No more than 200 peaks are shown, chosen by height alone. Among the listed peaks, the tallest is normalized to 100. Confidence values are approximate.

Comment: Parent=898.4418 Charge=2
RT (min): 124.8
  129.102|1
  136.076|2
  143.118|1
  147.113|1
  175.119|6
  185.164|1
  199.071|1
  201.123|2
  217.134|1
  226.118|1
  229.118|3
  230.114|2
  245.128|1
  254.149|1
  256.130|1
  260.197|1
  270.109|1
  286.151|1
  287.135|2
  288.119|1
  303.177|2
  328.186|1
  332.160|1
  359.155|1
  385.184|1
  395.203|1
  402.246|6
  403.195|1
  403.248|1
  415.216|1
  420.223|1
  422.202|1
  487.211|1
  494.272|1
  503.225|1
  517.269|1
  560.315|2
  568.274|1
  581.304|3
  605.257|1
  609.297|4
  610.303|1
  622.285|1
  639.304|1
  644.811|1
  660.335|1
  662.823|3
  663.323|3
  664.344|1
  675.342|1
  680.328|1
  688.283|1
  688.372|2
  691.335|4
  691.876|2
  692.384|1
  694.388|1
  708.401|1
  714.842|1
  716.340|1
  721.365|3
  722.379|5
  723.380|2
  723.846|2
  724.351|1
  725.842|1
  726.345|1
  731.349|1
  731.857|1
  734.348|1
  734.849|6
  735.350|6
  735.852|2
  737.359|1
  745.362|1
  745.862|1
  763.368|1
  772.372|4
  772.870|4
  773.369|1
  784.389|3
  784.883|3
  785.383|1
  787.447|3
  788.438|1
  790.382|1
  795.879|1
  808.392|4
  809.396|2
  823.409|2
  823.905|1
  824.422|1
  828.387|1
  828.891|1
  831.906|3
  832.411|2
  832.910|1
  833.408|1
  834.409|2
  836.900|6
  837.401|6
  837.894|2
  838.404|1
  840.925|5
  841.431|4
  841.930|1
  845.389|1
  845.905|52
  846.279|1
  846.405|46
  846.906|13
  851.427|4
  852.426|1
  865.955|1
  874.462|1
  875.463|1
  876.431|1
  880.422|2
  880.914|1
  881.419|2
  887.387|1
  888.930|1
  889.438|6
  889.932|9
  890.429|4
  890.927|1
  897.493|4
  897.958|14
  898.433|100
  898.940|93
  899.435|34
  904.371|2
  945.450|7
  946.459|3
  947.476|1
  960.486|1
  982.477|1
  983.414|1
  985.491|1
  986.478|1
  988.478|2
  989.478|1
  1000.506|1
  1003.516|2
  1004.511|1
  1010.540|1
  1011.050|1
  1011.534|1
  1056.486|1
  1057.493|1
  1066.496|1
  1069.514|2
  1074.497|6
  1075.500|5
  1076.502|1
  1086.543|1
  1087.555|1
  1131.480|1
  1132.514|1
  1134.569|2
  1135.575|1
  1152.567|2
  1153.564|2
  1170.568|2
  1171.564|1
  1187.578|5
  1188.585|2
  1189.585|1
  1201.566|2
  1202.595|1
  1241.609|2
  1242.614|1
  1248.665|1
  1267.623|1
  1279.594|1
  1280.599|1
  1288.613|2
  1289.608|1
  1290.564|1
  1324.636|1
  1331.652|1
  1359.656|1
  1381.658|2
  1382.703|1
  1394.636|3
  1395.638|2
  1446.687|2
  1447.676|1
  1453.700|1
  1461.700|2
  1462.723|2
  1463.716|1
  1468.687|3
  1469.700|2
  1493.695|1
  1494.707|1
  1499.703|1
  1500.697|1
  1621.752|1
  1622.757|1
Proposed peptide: DLVSGHLEHSGFDVQR (firm, 99%)
Mods: none
Precursor mass error: +2.3 ppm
Share of listed intensity explained: 59%
Bonds covered: 15 of 15
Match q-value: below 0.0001
Measured neutral mass: 1794.869 Da
Stretches of unproven order: none
Assignments:
ion	m/z
y1	175.119
a2	201.123
b2	229.118
y2-NH3	286.151
y2	303.177
b3	328.186
int SGHL	395.203
y3	402.246
y3 13C	403.248
b4	415.216
y4	517.269
a6	581.304
b6	609.297
b6 13C	610.303
y11²⁺	662.823
y11²⁺ 13C	663.323
y5	664.344
y12²⁺	691.335
a7	694.388
y6	721.365
b7	722.379
b7 13C	723.380
y13-H2O²⁺	725.842
y13-H2O²⁺ 13C	726.345
y13²⁺	734.849
y13²⁺ 13C	735.350
y13²⁺ 13C2	735.852
y14²⁺	784.389
y14²⁺ 13C	784.883
y14²⁺ 13C2	785.383
y7-H2O	790.382
y7	808.392
y7 13C	809.396
y15²⁺	840.925
y15²⁺ 13C	841.431
y15²⁺ 13C2	841.930
b8	851.427
b8 13C	852.426
p-H2O²⁺	889.438
p-NH3²⁺	889.932
p-NH3²⁺ 13C	890.429
p-NH3²⁺ 13C2	890.927
p²⁺	898.433
p²⁺ 13C	898.940
p²⁺ 13C2	899.435
y8	945.450
y8 13C	946.459
a9	960.486
b9	988.478
b9 13C	989.478
y9-H2O	1056.486
y9-H2O 13C	1057.493
y9	1074.497
y9 13C	1075.500
y9 13C2	1076.502
y10	1187.578
y10 13C	1188.585
y10 13C2	1189.585
b12	1279.594
b12 13C	1280.599
y11	1324.636
y12	1381.658
b13	1394.636
b13 13C	1395.638
y13	1468.687
y13 13C	1469.700
b14	1493.695
b14 13C	1494.707
b15	1621.752

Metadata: Recorded for this sample: organism: Synechococcus; treatment: uninfected. Cleavage enzyme: trypsin. Tandem mass spectra were obtained on Q Exactive by means of HCD fragmentation.